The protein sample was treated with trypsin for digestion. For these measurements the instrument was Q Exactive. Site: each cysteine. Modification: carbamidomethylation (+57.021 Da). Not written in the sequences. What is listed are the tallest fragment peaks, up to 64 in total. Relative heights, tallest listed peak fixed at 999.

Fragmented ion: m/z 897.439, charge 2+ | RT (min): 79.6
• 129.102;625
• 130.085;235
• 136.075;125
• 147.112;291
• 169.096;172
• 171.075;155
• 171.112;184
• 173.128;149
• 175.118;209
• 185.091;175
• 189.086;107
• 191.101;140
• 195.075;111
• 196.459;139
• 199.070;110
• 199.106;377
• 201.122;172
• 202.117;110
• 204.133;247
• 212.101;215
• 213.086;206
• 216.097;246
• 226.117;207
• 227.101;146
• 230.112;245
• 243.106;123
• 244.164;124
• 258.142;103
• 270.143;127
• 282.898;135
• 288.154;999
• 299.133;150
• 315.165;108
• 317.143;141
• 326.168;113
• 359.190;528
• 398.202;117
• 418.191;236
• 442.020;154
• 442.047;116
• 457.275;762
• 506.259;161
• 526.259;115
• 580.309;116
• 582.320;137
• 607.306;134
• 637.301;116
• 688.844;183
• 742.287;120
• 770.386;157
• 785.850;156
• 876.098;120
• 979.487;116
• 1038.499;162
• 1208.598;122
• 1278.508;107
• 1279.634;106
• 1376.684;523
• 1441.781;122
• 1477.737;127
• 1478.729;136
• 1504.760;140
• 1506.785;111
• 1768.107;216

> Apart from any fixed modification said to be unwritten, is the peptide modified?
No modification to report.

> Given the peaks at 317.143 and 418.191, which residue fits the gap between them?
The residue matching the gap of 101.048 is threonine (T), residue mass 101.048.

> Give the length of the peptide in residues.
16 residues in total.

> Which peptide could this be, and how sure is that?
  TSQTPATQQMITFPDK (99%)

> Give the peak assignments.
y1-H2O at 129.102 | y1-NH3 at 130.085 | y1 at 147.112 | b2-H2O at 171.075 | b2 at 189.086 | internal TPA at 270.143 | b3-H2O at 299.133 | b3 at 317.143 | y3 at 359.190 | internal QTPA at 398.202 | b4 at 418.191 | y4 at 506.259 | internal PATQQ at 526.259 | y5 at 607.306 | y12++ at 688.844 | y8 at 979.487 | y10 at 1208.598 | y11 at 1279.634 | y12 at 1376.684 | y13 at 1477.737 | y13 isotope at 1478.729

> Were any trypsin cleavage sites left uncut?
Count: 0.

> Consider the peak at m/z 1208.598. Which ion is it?
You are looking at y10 at m/z 1208.598, which corresponds to the last 10 residues (TQQMITFPDK), charge 1+.

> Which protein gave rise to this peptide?
SWI/SNF related BAF chromatin remodeling complex subunit C2 (SMARCC2, A0A671TG97), residues 545 to 560.